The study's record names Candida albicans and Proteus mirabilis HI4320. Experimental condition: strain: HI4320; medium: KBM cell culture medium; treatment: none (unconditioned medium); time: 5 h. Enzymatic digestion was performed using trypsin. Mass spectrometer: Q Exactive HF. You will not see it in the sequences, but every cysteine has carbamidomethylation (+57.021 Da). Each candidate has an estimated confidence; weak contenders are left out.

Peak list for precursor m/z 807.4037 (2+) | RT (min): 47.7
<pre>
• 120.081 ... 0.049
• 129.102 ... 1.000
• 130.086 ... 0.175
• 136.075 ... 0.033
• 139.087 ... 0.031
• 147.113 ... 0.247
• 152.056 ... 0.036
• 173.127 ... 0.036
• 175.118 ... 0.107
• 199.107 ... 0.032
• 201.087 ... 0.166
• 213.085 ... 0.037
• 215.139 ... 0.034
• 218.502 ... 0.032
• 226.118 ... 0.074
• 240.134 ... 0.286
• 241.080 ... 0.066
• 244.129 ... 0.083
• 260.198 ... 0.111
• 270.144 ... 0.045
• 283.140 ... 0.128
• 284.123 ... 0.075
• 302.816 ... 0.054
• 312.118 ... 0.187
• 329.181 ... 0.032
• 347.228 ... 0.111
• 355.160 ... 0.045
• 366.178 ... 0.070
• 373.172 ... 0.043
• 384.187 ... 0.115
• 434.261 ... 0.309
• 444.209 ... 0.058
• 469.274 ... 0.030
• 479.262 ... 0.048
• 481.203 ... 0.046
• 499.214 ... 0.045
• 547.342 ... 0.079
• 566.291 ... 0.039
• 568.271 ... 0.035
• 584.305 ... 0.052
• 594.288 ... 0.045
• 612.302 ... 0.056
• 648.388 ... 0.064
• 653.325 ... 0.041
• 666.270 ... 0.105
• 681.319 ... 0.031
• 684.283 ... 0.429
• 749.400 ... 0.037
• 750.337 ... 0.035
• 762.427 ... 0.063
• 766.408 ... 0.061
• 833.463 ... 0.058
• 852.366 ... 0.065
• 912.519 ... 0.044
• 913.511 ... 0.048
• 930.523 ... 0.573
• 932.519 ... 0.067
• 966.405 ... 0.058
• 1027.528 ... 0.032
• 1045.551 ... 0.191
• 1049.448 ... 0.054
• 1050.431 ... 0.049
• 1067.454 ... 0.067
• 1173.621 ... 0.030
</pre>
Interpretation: [Gln->pyro-Glu]-QEAEKDPANTISSIK
Confidence: 99%
Alternatives: -
Theoretical neutral mass: 1612.7944 Da
Intensity explained: 77%
Protein's organism: Proteus mirabilis
Measured neutral mass: 1612.793 Da
Stretches of unproven order: Q1-E2, E4-K5
Annotated peaks: 147.113 y1; 260.198 y2; 347.228 y3; 434.261 y4; 547.342 y5; 648.388 y6; 762.427 y7; 833.463 y8; 930.523 y9; 1045.551 y10; 241.080 b2; 312.118 b3; 684.283 b6; 852.366 b8; 966.405 b9; 1067.454 b10; 129.102 y1-H2O; 130.086 y1-NH3; 912.519 y9-H2O; 913.511 y9-NH3; 1027.528 y10-H2O; 666.270 b6-H2O; 1049.448 b10-H2O; 1050.431 b10-NH3; 213.085 a2; 284.123 a3; 201.087 int. EA; 215.139 int. TI; 244.129 int. KD; 283.140 int. PAN; 329.181 int. AEK; 355.160 int. EKD-H2O; 373.172 int. EKD; 384.187 int. PANT; 444.209 int. AEKD; 584.305 int. PANTIS